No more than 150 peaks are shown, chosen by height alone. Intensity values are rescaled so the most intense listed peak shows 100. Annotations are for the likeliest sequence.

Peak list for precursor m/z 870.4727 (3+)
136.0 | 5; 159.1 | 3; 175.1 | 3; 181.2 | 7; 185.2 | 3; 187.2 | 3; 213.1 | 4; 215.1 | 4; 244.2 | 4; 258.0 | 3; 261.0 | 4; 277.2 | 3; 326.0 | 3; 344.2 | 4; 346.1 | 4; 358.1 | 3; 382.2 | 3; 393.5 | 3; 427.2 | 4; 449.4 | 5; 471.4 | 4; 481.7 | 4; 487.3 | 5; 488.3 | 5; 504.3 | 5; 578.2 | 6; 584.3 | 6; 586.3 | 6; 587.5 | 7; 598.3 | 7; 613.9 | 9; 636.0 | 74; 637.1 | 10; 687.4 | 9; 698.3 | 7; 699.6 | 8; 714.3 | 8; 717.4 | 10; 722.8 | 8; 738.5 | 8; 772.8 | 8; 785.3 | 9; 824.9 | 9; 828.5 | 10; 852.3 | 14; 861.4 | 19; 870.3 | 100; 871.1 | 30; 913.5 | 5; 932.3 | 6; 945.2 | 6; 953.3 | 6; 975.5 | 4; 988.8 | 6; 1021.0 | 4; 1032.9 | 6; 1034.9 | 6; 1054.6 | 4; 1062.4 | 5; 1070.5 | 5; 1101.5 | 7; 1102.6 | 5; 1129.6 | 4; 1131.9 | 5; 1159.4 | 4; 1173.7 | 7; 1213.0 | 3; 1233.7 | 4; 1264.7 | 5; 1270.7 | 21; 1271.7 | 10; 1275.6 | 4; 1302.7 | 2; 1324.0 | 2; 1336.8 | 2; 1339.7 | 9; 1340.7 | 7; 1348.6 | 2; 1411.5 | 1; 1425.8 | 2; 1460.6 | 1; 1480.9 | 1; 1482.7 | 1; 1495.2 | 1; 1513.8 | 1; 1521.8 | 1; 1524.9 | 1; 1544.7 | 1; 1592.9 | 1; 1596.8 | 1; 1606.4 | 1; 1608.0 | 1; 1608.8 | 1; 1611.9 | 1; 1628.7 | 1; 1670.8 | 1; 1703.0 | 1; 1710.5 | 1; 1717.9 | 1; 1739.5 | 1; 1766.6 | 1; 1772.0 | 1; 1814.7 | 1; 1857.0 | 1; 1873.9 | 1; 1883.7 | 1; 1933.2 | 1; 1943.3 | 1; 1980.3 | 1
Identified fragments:
175.1	y1 +R
487.3	y4 +AQL
244.2	y4²⁺
687.4	y6 +AE
913.5	y8 +IL
1173.7	y10 +PY
1270.7	y11 +P
636.0	y11²⁺
1480.9	y13 +PL
181.2	b3²⁺ +VNM[Oxidation]
717.4	b6 +KDL
1129.6	b10
613.9	b11²⁺ +P
1339.7	b12 +L
1062.4	b19²⁺
598.3	y5-H2O
586.3	b5-H2O
988.8	b18-H2O²⁺
1101.5	a10
136.0	immonium Y
1271.7	y11+i
1340.7	b12+i
Proposed sequence: VNM[Oxidation]KDLPSLDPLPPYILAEAQLR
Reliability: good, 90%
Other possibilities: n/a
Chemical formula: C118H193N29O35S | Calculated mass: 2608.3935 Da | Bond coverage: 10 of 22 | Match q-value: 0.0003 | Stretches of unproven order: V1-M3, K4-L6, P7-D10, P14-Y15, A18-E19, A20-L22

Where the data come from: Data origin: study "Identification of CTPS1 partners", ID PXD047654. This sample is of Homo sapiens origin. Peptides were produced with trypsin as the protease. Mass spectrometer Orbitrap Fusion, fragmentation HCD. Fragments were measured at unit resolution, so match them within 0.5 m/z.